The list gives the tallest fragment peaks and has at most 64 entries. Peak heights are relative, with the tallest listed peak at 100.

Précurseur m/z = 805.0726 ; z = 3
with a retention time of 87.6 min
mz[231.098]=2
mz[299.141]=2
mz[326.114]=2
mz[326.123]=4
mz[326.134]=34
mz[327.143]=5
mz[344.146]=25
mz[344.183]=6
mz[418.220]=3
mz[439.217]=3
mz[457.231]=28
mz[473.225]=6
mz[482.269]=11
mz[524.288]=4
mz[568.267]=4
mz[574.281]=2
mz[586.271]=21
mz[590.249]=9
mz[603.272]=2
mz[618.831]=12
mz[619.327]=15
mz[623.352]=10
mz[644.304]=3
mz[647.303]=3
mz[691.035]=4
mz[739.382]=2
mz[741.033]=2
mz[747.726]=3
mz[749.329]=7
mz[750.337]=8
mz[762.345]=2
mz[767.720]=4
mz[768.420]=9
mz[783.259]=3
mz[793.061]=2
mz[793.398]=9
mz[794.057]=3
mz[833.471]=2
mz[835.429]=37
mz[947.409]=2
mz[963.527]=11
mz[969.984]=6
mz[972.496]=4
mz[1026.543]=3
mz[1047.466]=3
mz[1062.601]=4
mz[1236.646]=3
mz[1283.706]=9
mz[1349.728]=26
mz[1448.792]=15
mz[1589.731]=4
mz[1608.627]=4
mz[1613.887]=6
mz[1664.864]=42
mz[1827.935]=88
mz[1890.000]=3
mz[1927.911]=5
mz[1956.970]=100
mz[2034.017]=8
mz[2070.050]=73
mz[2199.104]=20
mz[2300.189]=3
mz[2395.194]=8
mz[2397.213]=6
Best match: [+42.0106]-ATELEYESVLC[+71.0371]VKPDVSVYR, probability 99%
Modified residues: acetylation on the N-terminus and propionamide on C11
Chemical formula: C107H169N25O36S
Mass error: +3.2 ppm
Share of listed intensity explained: 82%
Fragment assignments:
231.098  int. TE
326.134  b3-H2O
344.146  b3
344.183  int. TEL
418.220  y7 2+
439.217  b4-H2O
457.231  b4
473.225  int. TELE
482.269  y8 2+
524.288  y4
568.267  b5-H2O
586.271  b5
618.831  y10 2+
619.327  y10 2+ M+1
623.352  y5
749.329  b6
768.420  y13 2+
835.429  y7
947.409  b8-H2O
963.527  y8
969.984  y16-H2O 2+
1026.543  y17-H2O 2+
1062.601  y9
1236.646  y10
1349.728  y11
1448.792  y12
1664.864  y14
1827.935  y15
1956.970  y16
2070.050  y17
2199.104  y18
2300.189  y19

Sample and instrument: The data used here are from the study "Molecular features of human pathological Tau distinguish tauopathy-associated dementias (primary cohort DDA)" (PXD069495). Species: Homo sapiens. The sample: material: cerebral cortex; clinical group: chronic traumatic encephalopathy; extract: sarkosyl-insoluble fraction. Protease: trypsin. The instrument used was timsTOF Pro.